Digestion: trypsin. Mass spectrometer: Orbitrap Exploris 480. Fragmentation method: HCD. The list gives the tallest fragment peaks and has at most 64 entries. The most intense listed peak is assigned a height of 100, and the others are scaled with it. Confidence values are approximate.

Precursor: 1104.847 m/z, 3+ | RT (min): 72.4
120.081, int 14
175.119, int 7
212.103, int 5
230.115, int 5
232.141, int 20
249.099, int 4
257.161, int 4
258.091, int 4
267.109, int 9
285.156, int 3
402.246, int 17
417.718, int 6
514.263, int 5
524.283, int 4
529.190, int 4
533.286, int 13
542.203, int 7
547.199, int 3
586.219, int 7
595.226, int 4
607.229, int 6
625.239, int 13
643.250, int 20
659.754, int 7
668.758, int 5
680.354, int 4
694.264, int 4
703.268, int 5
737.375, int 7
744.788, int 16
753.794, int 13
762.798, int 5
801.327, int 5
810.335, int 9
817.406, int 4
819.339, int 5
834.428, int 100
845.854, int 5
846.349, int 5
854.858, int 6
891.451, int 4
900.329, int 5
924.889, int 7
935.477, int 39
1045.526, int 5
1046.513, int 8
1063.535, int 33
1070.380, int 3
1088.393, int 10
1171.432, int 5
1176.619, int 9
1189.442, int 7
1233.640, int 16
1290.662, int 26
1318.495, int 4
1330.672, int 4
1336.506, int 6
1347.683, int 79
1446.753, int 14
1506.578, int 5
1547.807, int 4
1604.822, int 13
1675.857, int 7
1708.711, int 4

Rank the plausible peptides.
EHSGMTPC[Carbamidomethyl]GMTFSTLAGTVGGGLQTPGFMGIGR [firm]

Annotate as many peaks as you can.
y8	834.428
y14	1347.683
y9	935.477
y10	1063.535
y13	1290.662
y2	232.141
b6	643.250
y4	402.246
y12	1233.640
F immonium	120.081
y15	1446.753
b14-H2O++	753.794
b6-H2O	625.239
y5	533.286
y17	1604.822
b10	1088.393
b15-H2O++	810.335
y11	1176.619
b2	267.109
y10-NH3	1046.513
b5	542.203
y7	737.375
y18	1675.857
b11-H2O++	586.219
b11	1189.442
b18-H2O++	924.889
b12-H2O++	659.754
y1	175.119
b12	1336.506
b16++	854.858
y8++	417.718
b16-H2O++ iso1	846.349
b11-H2O	1171.432
int(QT)	230.115
b12++	668.758
b15++	819.339
b13-H2O++	703.268
y10-H2O	1045.526
b14++	762.798
b16-H2O++	845.854
b8	900.329
b14-H2O	1506.578
int(QT-H2O)	212.103
b2-H2O	249.099
b11++	595.226
int(PC[Carbamidomethyl]GMTF)	694.264
b16	1708.711
y6	680.354
b12-H2O	1318.495
int(PC[Carbamidomethyl])	258.091
y8-NH3	817.406
y16	1547.807
int(GGGL)	285.156
int(PC[Carbamidomethyl]GMT)	547.199
b10-H2O	1070.380

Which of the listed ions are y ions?
y1, y2, y4, y5, y6, y7, y8, y9, y10, y11, y12, y13, y14, y15, y16, y17 and y18.

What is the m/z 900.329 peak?
The identity of the m/z 900.329 peak is b8: the first 8 residues (EHSGMTPC), charge 1+.